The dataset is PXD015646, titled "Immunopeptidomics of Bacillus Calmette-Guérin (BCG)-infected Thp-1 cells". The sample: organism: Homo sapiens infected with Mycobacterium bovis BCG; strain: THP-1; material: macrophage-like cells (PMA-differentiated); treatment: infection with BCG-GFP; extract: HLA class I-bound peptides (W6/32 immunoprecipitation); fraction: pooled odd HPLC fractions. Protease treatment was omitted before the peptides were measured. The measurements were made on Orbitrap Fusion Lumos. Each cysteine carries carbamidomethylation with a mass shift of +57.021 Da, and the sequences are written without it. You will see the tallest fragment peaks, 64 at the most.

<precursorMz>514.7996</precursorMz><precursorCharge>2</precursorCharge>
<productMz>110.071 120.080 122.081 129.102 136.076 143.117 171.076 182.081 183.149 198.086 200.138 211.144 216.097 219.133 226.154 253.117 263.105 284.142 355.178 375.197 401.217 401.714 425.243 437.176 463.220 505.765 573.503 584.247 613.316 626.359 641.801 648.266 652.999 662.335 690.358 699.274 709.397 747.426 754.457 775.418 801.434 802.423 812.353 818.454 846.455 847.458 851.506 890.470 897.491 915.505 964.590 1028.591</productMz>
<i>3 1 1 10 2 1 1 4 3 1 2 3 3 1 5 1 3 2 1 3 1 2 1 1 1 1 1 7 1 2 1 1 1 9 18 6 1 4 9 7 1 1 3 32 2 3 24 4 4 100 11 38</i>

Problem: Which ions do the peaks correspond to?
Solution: 219.133 (y2 +SL) | 463.220 (y4 +PM[Oxidation]) | 690.358 (y6 +AR) | 818.454 (y7 +K) | 915.505 (y8 +P) | 211.144 (b2 +LP) | 897.491 (b8) | 626.359 (y6-64) | 754.457 (y7-64) | 401.217 (y7-17^2) | 851.506 (y8-64) | 183.149 (a2) | 1028.591 (precursor) | 200.138 (int. KA) | 226.154 (int. PK)

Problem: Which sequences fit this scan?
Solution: LPKARPM[Oxidation]SL
Estimated confidence: near certain

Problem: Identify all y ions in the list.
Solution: y2, y4, y6, y7 and y8.

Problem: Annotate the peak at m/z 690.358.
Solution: m/z 690.358 corresponds to y6, i.e. the last 6 residues (ARPMSL), charge 1+.

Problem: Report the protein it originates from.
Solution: Condensin-2 complex subunit D3 (NCAPD3, P42695, Homo sapiens), residues 1341 to 1349.

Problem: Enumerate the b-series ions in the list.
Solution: b2 and b8.